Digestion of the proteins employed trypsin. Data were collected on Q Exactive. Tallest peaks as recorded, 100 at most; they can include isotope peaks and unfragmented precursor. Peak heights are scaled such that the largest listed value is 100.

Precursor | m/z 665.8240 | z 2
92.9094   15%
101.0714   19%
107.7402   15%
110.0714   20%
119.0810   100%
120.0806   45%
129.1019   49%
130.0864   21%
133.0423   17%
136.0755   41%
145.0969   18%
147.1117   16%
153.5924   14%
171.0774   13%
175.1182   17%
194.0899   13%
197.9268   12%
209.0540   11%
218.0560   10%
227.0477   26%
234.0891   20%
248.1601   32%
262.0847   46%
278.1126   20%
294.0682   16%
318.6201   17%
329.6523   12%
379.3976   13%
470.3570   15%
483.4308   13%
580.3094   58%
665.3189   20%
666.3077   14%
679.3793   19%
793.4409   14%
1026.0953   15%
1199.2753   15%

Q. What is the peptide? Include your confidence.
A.
1. TC[+57.0215]YNLVGFQTK (near certain, 99%)

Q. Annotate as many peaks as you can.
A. imm. Q at 101.0714, imm. F at 120.0806, y1-H2O at 129.1019, y1-NH3 at 130.0864, imm. C(cam) at 133.0423, imm. Y at 136.0755, y1 at 147.1117, a2 at 234.0891, y2 at 248.1601, b2 at 262.0847, y5 at 580.3094, y6 at 679.3793

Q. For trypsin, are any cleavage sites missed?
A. Zero missed sites.

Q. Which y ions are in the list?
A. y1, y2, y5 and y6.

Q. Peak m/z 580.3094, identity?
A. The signal at m/z 580.3094 is annotated y5: the last 5 residues (GFQTK), charge 1+.

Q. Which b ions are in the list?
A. b2.